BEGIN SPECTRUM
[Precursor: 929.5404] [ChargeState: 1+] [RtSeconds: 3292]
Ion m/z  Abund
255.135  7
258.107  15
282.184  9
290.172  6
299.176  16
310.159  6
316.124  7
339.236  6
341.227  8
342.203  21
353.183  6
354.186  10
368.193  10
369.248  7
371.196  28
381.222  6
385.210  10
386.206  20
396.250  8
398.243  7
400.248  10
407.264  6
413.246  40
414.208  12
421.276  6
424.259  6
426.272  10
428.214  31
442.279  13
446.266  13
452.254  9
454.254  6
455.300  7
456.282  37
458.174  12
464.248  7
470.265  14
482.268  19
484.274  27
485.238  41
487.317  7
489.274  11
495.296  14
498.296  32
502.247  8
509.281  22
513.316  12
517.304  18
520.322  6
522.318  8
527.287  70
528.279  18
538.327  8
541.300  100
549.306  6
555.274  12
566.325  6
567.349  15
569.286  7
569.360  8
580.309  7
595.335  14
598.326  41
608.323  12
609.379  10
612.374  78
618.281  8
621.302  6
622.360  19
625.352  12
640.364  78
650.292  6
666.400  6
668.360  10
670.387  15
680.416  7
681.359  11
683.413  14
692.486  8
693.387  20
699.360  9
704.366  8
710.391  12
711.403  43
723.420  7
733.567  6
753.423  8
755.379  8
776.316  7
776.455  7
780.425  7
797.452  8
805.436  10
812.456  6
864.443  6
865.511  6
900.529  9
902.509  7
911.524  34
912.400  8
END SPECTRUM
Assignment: LLDAAGVASL - 99%
Calculated mass: 928.5229 Da | Bond coverage: 6 of 9 | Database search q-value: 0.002 | Organism: Homo sapiens
What each peak is: {"290.17": "y(3) +ASL", "446.27": "y(5) +GV", "517.30": "y(6) +A", "342.20": "b(3) +LLD", "413.25": "b(4) +A", "484.27": "b(5) +A", "541.30": "b(6) +G", "640.36": "b(7) +V", "711.40": "b(8) +A", "622.36": "b(7)-18", "693.39": "b(8)-18", "780.43": "b(9)-18", "456.28": "a(5)", "612.37": "a(7)", "683.41": "a(8)", "911.52": "p-18", "258.11": "internal-DAA", "299.18": "internal-AAGV", "371.20": "internal-LDAA"}

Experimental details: Species sampled: Homo sapiens. Keep in mind that nobody digested this sample with a protease before measuring it. Instrument of acquisition: timsTOF SCP.